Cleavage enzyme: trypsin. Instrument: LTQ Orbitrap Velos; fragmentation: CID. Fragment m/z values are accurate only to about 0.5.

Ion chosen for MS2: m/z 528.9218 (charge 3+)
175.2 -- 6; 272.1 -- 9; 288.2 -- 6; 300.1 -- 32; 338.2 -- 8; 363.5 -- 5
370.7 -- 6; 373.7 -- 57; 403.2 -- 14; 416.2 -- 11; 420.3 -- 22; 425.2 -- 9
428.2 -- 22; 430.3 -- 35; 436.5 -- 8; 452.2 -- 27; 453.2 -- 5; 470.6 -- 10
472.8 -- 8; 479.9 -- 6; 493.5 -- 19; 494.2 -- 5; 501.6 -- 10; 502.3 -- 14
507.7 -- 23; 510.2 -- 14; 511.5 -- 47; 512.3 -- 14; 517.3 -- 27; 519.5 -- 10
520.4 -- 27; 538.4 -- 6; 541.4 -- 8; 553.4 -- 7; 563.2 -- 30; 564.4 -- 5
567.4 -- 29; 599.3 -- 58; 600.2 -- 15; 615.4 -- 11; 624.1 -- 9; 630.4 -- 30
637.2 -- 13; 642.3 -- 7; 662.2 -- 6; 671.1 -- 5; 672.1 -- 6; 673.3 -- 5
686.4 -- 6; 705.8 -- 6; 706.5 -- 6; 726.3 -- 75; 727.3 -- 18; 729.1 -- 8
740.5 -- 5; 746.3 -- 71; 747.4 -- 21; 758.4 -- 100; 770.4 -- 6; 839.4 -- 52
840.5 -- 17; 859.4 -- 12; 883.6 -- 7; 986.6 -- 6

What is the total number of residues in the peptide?
It contains 12 residues.

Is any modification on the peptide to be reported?
Yes, it bears oxidation on M9.

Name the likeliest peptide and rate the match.
1. KGDYVYLFM(ox)NYR (almost certain, 99%)

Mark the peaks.
175.2 → y1+
300.1 → y4++
338.2 → y2+
373.7 → y5++
420.3 → b7++
430.3 → y6++
452.2 → y3+
453.2 → y3+ iso1
511.5 → y7++
563.2 → b5+
564.4 → b5+ iso1
567.4 → b9++
599.3 → y4+
600.2 → y4+ iso1
615.4 → b10-H2O++
705.8 → b11++
726.3 → b6+
727.3 → b6+ iso1
746.3 → y5+
747.4 → y5+ iso1
839.4 → b7+
840.5 → b7+ iso1
859.4 → y6+
986.6 → b8+

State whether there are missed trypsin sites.
1 (after K1).

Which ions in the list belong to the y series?
y1, y2, y3, y4, y5, y6 and y7.